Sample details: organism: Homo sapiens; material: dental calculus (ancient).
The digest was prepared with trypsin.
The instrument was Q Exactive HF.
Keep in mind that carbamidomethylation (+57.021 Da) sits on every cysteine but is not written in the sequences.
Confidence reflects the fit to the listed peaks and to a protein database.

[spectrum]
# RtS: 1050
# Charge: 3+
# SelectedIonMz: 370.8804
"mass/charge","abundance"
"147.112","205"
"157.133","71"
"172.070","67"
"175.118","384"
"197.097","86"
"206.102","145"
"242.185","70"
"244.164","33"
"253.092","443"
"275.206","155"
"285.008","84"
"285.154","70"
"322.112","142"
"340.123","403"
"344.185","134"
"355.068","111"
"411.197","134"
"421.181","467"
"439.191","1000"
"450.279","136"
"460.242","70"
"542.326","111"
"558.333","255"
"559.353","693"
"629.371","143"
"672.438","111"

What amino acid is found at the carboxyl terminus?
Lysine, K.

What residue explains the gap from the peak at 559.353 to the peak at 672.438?
Here the gap is 113.085, a match for leucine or isoleucine (L/I) with its residue mass of 113.084.

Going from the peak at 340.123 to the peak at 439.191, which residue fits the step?
Here the gap is 99.068, a match for valine (V) with its residue mass of 99.068.

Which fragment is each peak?
y1 +K (147.112) | y2 +K (275.206) | y5 +GNL (559.353) | y6 +L (672.438) | b2 +HD (253.092) | b3 +S (340.123) | b4 +V (439.191) | y5-NH3 (542.326) | b3-H2O (322.112) | b4-H2O (421.181) | a4 (411.197) | GN internal (172.070) | LK internal (242.185) | LGN internal (285.154)

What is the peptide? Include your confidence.
- HDSVLGNLKK, 99%